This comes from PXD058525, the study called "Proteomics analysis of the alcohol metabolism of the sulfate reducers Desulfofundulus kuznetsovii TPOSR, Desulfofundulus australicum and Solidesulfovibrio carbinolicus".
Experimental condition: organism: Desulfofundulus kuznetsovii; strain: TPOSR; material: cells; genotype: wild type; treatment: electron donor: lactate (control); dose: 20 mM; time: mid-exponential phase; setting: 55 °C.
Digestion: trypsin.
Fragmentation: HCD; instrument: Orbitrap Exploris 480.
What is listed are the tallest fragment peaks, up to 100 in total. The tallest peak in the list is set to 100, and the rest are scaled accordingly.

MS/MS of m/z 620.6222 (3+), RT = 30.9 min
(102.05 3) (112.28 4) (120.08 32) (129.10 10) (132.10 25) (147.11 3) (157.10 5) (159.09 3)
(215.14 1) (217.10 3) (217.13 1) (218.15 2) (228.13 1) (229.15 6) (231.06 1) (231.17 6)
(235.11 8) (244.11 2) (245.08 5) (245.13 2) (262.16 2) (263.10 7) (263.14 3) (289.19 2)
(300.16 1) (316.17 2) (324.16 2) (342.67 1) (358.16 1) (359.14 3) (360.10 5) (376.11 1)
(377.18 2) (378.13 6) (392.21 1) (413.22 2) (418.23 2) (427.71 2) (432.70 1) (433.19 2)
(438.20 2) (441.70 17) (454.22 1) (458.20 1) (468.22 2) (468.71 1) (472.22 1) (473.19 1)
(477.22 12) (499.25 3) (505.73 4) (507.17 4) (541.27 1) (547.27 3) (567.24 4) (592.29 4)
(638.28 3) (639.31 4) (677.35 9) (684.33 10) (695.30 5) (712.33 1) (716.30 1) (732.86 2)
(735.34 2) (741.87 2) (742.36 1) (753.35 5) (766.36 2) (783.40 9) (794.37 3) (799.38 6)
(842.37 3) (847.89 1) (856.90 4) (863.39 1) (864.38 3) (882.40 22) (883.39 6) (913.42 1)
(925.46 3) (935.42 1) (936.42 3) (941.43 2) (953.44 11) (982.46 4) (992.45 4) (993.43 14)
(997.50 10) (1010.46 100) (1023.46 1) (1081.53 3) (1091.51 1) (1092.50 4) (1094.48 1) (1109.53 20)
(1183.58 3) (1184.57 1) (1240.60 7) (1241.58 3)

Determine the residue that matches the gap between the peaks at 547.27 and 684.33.
They sit 137.06 apart, and that matches histidine (H) (residue mass 137.06).

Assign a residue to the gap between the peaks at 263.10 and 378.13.
Here the gap is 115.03, a match for aspartate (D) with its residue mass of 115.03.

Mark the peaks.
y1 = 147.11, y2 = 218.15, y3 = 289.19, y4 = 418.23, y5 = 547.27, y6 = 684.33, y6^2+ = 342.67, y7 = 783.40, y7^2+ = 392.21, y9 = 997.50, y9^2+ = 499.25, y10 = 1183.58, y10^2+ = 592.29, y11 = 1240.60, y12^2+ = 677.35, y13^2+ = 741.87, y14^2+ = 799.38, y15^2+ = 856.90, b2 = 263.10, b3 = 378.13, b4 = 507.17, y1-H2O = 129.10, y13-H2O^2+ = 732.86, y15-H2O^2+ = 847.89, a2 = 235.11, int. ELG = 300.16, int. DEL = 358.16, int. GWD = 359.14, int. DDE = 360.10, int. GWDV = 458.20, int. LGWD = 472.22, int. DDEL = 473.19, immonium E = 102.05, immonium F = 120.08, immonium W = 159.09

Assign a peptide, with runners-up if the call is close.
#1 FDDELGWDVVHEEAAK - 0.99

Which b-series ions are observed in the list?
b2, b3 and b4.

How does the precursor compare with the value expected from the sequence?
We calculate m/z 620.6197, so the error is +4.0 ppm.